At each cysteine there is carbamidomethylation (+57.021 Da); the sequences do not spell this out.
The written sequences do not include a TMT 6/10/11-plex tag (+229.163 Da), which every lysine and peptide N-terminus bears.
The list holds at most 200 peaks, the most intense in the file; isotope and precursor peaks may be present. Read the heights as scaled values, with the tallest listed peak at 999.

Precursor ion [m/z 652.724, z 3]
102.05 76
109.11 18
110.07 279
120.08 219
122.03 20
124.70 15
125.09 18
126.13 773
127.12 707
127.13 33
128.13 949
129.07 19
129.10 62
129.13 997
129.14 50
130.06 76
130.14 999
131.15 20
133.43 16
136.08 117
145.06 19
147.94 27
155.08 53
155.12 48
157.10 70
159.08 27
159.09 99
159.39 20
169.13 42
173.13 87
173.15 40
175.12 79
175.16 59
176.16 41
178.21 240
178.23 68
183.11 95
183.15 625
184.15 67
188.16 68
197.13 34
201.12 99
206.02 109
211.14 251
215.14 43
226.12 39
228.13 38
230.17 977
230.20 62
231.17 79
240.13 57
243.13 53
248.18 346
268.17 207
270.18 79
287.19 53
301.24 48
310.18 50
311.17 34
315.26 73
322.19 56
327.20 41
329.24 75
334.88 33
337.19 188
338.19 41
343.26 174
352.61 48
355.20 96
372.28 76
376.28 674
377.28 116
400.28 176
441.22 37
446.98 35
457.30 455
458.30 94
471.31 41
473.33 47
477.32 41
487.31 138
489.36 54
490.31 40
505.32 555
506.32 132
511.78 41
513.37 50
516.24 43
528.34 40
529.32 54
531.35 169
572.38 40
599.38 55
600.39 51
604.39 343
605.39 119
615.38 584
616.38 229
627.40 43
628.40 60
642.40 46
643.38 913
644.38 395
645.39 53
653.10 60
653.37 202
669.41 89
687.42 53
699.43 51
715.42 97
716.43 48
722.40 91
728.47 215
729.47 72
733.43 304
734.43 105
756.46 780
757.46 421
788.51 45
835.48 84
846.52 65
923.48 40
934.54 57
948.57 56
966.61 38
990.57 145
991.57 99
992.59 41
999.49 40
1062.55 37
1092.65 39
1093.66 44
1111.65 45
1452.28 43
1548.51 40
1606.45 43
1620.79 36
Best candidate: GIGWIPIGSLEVEK
Probability: 99%
Alternative assignments: none
PTMs: only the fixed ones | Elemental formula: C86[13C]8H152N18[15N]2O24 | Monoisotopic mass: 1955.1497 Da | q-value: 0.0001
Peak identities:
mz,ion
102.05,E immonium
126.13,reporter
127.12,reporter
127.13,reporter
128.13,reporter
129.13,reporter
129.14,reporter
130.14,reporter
131.15,reporter
159.09,W immonium
230.17,whole tag
231.17,whole tag isotope
268.17,internal PIG
287.19,b1
355.20,internal PIGS
372.28,a2
376.28,y1
377.28,y1 isotope
400.28,b2
457.30,b3
458.30,b3 isotope
487.31,y2-H2O
505.32,y2
506.32,y2 isotope
604.39,y3
605.39,y3 isotope
615.38,a4
616.38,a4 isotope
643.38,b4
644.38,b4 isotope
645.39,b4 2nd isotope
715.42,y4-H2O
716.43,y4-H2O isotope
728.47,a5
729.47,a5 isotope
733.43,y4
734.43,y4 isotope
756.46,b5
757.46,b5 isotope
846.52,y5
966.61,b7
990.57,y7
991.57,y7 isotope
1092.65,b9-H2O
1093.66,b9-H2O isotope

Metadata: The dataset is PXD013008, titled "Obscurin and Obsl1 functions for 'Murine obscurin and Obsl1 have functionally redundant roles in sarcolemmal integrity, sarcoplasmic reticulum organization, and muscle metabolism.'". The biological source of the sample is Mus musculus. Sample conditions: run type: fraction series; material: soleus muscle. Digestion enzyme: trypsin. Mass spectrometer LTQ Orbitrap Elite, fragmentation HCD.